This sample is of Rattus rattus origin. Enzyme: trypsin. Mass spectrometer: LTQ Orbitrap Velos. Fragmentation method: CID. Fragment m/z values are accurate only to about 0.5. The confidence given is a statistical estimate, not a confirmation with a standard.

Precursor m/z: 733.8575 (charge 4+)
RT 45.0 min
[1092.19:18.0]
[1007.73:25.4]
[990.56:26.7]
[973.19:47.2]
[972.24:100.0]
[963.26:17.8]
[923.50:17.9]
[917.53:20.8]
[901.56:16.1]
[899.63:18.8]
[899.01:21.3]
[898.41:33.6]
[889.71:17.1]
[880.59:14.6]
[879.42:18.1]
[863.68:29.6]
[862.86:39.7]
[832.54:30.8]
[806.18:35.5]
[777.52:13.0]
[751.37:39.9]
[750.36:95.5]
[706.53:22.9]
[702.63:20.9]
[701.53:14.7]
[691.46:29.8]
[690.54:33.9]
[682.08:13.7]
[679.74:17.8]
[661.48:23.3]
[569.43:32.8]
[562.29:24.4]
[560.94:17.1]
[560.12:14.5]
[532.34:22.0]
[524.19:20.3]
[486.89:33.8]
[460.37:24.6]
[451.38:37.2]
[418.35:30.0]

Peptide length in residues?
21 amino acid residues.

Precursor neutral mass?
2931.401 Da; that is (m/z − 1.00728) times 4.

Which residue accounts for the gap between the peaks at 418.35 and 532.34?
Measured gap 113.99 versus residue mass 114.04: a match to asparagine (N).

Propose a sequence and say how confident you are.
[iTRAQ8plex]-LNEGNSAM[Oxidation]ANGIEK[iTRAQ8plex]EPETQEM[Oxidation] - firm

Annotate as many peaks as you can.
{"972.24": "y14 2+", "750.36": "y6", "751.37": "y6 isotope", "862.86": "y12 2+", "806.18": "y11 2+", "690.54": "b11 2+", "898.41": "y13 2+", "569.43": "b8 2+", "832.54": "b5", "418.35": "b1", "990.56": "b7", "1007.73": "y15 2+", "661.48": "b3", "532.34": "b2", "524.19": "y4", "879.42": "y7", "1092.19": "b15 2+", "901.56": "b6-H2O", "777.52": "y10 2+"}

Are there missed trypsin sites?
1 found, after K14.

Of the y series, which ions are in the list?
y4, y6, y7, y10, y11, y12, y13, y14 and y15.

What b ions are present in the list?
b1, b2, b3, b5, b7, b8, b11 and b15.